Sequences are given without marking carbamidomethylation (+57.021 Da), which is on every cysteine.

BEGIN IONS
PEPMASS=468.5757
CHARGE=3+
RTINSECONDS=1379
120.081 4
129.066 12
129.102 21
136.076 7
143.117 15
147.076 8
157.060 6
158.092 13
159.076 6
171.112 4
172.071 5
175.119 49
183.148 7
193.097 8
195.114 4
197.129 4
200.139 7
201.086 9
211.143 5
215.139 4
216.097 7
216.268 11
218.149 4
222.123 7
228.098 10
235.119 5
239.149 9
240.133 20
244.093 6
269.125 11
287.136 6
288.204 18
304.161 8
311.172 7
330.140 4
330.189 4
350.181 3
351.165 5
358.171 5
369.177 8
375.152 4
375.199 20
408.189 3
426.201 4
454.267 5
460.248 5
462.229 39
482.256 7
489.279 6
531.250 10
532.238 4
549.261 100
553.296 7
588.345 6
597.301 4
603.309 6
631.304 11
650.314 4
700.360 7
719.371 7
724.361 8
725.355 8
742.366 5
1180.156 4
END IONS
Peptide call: QKEIADGLSSAER
Match confidence: 99%
Modifications: none
Theoretical neutral mass: 1402.7052 Da
Share of listed intensity explained: 58%
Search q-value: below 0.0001
Protein: ATP synthase subunit b (atpF, B4F0E3)
Position in protein: 37-49
Taxon: Proteus mirabilis
Measured neutral mass: 1402.705 Da
Order not shown by the fragments: Q1-D6
What each peak is: 120.081 -> b2-H2O^2 | 143.117 -> int. GL-CO | 158.092 -> y1-NH3 | 159.076 -> int. SA | 171.112 -> int. GL | 175.119 -> y1 | 201.086 -> int. AE | 239.149 -> b2-H2O | 240.133 -> b2-NH3 | 244.093 -> int. ADG | 287.136 -> y2-NH3 | 304.161 -> y2 | 358.171 -> y3-NH3 | 369.177 -> b3-NH3 | 375.152 -> int. SSAE | 375.199 -> y3 | 462.229 -> y4 | 482.256 -> b4-NH3 | 531.250 -> y5-H2O | 532.238 -> y5-NH3 | 549.261 -> y5 | 553.296 -> b5-NH3 | 719.371 -> y7 | 724.361 -> b7-H2O | 742.366 -> b7

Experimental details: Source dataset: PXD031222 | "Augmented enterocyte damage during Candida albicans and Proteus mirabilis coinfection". The study's record names Candida albicans and Proteus mirabilis HI4320. Sample conditions: strain: HI4320; medium: KBM cell culture medium; treatment: none (unconditioned medium); time: 5 h. Digestion protease: trypsin. MS instrument: Q Exactive HF.